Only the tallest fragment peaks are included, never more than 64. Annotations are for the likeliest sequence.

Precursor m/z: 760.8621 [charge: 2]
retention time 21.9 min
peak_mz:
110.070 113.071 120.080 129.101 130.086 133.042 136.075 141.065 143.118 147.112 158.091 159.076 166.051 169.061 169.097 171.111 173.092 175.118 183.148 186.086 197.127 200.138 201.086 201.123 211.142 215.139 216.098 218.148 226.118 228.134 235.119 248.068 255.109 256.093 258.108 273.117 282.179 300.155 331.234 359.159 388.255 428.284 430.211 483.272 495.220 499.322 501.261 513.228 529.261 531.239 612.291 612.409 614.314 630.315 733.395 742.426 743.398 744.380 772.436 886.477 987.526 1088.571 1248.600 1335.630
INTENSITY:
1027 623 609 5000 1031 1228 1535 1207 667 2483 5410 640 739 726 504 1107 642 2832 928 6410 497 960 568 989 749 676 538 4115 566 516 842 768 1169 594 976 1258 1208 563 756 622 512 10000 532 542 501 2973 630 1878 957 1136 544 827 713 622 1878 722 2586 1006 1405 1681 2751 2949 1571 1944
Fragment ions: 147.11 = y1 +K | 218.15 = y2 +A | 331.23 = y3 +I | 428.28 = y4 +P | 499.32 = y5 +A | 612.41 = y6 +L | 772.44 = y7 +C(cam) | 886.48 = y8 +N | 987.53 = y9 +T | 1088.57 = y10 +T | 1248.60 = y11 +C(cam) | 1335.63 = y12 +S | 186.09 = b2 +NA | 273.12 = b3 +S | 129.10 = y1-H2O | 130.09 = y1-NH3 | 200.14 = y2-H2O | 201.12 = y2-NH3 | 169.06 = b2-NH3 | 255.11 = b3-H2O | 256.09 = b3-NH3 | 158.09 = a2 | 141.07 = int(AS-H2O) | 159.08 = int(AS) | 169.10 = int(AP) | 183.15 = int(PI-CO) | 211.14 = int(PI) | 216.10 = int(TN) | 248.07 = int(SC(cam)) | 282.18 = int(LAP) | 133.04 = imm C(cam)
Best match: NASC(cam)TTNC(cam)LAPIAK [about even] / NASC(cam)TTNC(cam)LAPLAK [about even]
Mass alone cannot separate the I and L versions.

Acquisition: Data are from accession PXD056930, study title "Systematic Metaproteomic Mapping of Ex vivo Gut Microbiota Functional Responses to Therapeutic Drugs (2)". Sample details: organism: human gut metagenome; material: feces (ex vivo cultured gut microbiota). Protein cleavage by trypsin. Acquisition: HCD on Orbitrap Exploris 480.